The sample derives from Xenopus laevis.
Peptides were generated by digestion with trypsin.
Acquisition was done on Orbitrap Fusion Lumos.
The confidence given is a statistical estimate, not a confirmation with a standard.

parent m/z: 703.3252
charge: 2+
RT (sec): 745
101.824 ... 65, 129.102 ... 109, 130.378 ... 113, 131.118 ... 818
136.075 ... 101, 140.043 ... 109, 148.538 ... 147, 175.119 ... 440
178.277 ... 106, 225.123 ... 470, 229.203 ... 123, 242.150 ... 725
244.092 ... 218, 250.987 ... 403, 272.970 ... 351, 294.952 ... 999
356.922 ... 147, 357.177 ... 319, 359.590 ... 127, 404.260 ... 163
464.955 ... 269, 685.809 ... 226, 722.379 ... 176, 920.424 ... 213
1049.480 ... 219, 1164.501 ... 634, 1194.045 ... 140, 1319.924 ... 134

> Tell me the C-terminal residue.
It is arginine (R).

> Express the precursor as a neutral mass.
It comes to 1404.636 Da, via (m/z − 1.00728) × 2.

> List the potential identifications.
LQDEEEEETKR (near certain)

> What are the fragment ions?
175.119,y1
225.123,b2-NH3
242.150,b2
357.177,b3
404.260,y3
920.424,y7
1049.480,y8
1164.501,y9

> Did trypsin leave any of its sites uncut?
Missed sites: 1, after K10.

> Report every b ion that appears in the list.
b2 and b3.